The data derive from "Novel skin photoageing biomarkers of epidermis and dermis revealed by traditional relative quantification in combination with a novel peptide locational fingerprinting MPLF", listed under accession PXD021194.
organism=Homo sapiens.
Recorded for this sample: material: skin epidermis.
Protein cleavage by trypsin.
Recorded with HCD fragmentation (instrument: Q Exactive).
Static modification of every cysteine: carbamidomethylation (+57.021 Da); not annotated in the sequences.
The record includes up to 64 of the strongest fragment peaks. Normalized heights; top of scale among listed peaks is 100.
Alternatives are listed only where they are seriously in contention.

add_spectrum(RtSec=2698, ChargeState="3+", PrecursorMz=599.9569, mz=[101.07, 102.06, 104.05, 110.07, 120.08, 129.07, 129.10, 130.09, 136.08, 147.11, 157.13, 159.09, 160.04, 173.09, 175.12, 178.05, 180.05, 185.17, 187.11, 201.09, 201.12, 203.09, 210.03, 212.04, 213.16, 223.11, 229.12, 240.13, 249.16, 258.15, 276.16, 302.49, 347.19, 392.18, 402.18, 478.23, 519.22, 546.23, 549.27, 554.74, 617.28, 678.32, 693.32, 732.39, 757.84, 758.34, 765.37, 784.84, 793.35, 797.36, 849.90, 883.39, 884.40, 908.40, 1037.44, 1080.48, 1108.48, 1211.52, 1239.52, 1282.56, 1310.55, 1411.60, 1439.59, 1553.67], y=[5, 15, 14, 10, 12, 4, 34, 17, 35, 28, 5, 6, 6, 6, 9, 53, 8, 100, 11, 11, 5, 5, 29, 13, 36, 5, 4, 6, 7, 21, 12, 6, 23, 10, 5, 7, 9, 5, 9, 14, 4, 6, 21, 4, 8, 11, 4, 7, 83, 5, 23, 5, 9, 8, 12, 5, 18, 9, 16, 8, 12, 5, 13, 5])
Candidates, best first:
1. VLAEMREQYEAMAEK, 0.99
Modified residues: none | Calculated monoisotopic mass: 1796.8437 Da | Precursor mass error: +2.9 ppm | Share of listed intensity explained: 59% | Bonds covered: 10 of 14 | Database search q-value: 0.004 | Protein match: Keratin, type I cytoskeletal 15 (KRT15, P19012) | Residues: 274-288 | Species: Homo sapiens
Ion assignments: a_2 at 185.17, y_13^2 at 793.35, b_2 at 213.16, imm Y at 136.08, y_1-18 at 129.10, y_1 at 147.11, y_14^2 at 849.90, y_3 at 347.19, y_11^2 at 693.32, y_2-18 at 258.15, y_1-17 at 130.09, imm E at 102.06, imm M at 104.05, y_2 at 276.16, int. AE at 201.09, y_12^2+i at 758.34, y_5 at 549.27, y_12^2 at 757.84, y_13-17^2 at 784.84, y_4 at 478.23, y_6 at 678.32, int. AE-28 at 173.09, y_9-18 at 1080.48, imm Q at 101.07, int. AM at 203.09